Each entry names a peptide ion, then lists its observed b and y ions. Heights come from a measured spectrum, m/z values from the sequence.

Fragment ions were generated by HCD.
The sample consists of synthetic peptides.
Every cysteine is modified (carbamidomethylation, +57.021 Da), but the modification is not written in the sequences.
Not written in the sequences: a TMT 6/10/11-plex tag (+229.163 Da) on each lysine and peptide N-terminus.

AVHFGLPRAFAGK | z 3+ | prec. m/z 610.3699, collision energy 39
269.171	21	b3^2
301.207	100	b1
342.705	14	b4^2
371.216	95	b5^2
376.276	45	y1
400.276	88	b2
427.758	30	b6^2
433.297	52	y2
488.301	22	y7^2
504.334	46	y3
537.335	70	b3
544.843	5	y8^2
554.335	27	b8^2
573.353	32	y9^2
646.887	38	y10^2
651.403	44	y4
684.403	17	b4
698.906	6	b11^2
715.417	84	y11^2
722.440	52	y5
727.417	9	b12^2
741.424	40	b5
764.951	45	y12^2
854.509	32	b6
975.594	7	y7
1145.699	9	y9
1292.768	8	y10

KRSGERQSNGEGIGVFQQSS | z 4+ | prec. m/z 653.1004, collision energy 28
106.050	2	y1
193.082	9	y2
321.140	5	y3
449.199	2	y4
563.313	3	b11^3
582.320	2	b12^3
596.267	2	y5
620.015	9	b13^3
639.022	20	b14^3
672.045	100	b15^3
721.067	57	b16^3
763.754	49	b17^3
806.440	17	b18^3
835.451	1	b19^3
958.029	2	b14^2
1081.098	1	b16^2

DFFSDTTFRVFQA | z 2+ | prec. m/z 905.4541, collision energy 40
218.114	5	y2
345.197	100	b1
365.182	3	y3
492.266	39	b2
620.352	6	y5
639.334	27	b3
659.825	5	y11^2
673.833	13	b9^2
726.366	13	b4
767.420	7	y6
796.901	3	b11^2
841.393	58	b5
868.468	6	y7
942.441	19	b6
969.515	56	y8
1043.488	16	b7
1084.542	5	y9
1171.574	12	y10
1190.557	6	b8
1318.643	8	y11
1465.711	23	y12

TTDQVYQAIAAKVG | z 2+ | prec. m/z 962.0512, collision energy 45
331.218	22	b1
432.266	10	b2
532.366	11	y3
547.292	100	b3
603.403	9	y4
674.440	9	y5
675.351	55	b4
746.422	17	y12^2
774.419	27	b5
787.524	2	y6
858.561	3	y7
937.483	12	b6
1065.541	11	b7
1136.578	5	b8
1249.663	2	b9

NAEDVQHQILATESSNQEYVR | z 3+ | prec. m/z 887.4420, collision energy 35
175.119	20	y1
274.187	2	y2
344.213	7	b1
415.250	5	b2
437.251	9	y3
512.256	39	b7^2
544.293	10	b3
566.293	3	y4
576.286	84	b8^2
632.828	18	b9^2
642.297	2	y11^2
659.320	78	b4
689.370	6	b10^2
694.352	2	y5
724.888	3	b11^2
758.388	41	b5
775.412	13	b12^2
808.395	4	y6
886.447	100	b6
895.427	8	y7
982.459	21	y8
1023.506	14	b7
1111.501	13	y9
1212.549	33	y10
1243.604	3	b20^2
1283.586	48	y11
1396.670	49	y12
1509.754	29	y13
1637.813	7	y14

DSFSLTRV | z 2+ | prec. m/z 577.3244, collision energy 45
118.086	6	y1
274.187	12	y2
345.197	61	b1
375.235	8	y3
405.229	2	y7^2
432.229	50	b2
488.319	4	y4
518.785	16	b7^2
575.351	6	y5
579.298	63	b3
666.330	100	b4
722.420	5	y6
779.414	23	b5
809.452	32	y7
880.461	10	b6

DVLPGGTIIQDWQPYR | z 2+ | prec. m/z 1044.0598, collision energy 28
175.119	4	y1
345.197	18	b1
435.235	11	y3
444.266	36	b2
557.350	100	b3
563.294	3	y4
654.402	2	b4
711.424	2	b5
749.373	41	y5
765.889	4	y13^2
768.445	1	b6
822.431	2	y14^2
864.400	3	y6
869.493	2	b7
982.577	3	b8
992.458	3	y7
1095.661	3	b9
1105.542	2	y8
1218.627	1	y9
1223.720	1	b10
1338.747	11	b11
1433.717	1	y12
1530.770	18	y13
1643.854	2	y14
1652.885	1	b13

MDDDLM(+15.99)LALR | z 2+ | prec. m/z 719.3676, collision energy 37
175.119	87	y1
288.203	8	y2
359.240	10	y3
361.211	17	b1
472.324	10	y4
476.238	30	b2
591.265	39	b3
706.292	100	b4
732.444	7	y6
819.376	65	b5
847.471	3	y7
962.498	5	y8
966.411	14	b6
1077.525	3	y9
1079.495	3	b7
1150.532	6	b8
1263.616	4	b9

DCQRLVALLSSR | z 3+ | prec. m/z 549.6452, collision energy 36
175.119	76	y1
262.151	7	y2
345.197	48	b1
349.183	17	y3
395.197	47	b4^2
451.739	9	b5^2
462.267	31	y4
501.274	16	b6^2
505.228	26	b2
507.825	6	y9^2
536.792	44	b7^2
571.854	9	y10^2
575.351	29	y5
593.334	88	b8^2
633.286	13	b3
646.388	82	y6
649.876	52	b9^2
651.869	100	y11^2
693.392	39	b10^2
736.908	30	b11^2
858.541	44	y8
1072.577	4	b7
1185.661	5	b8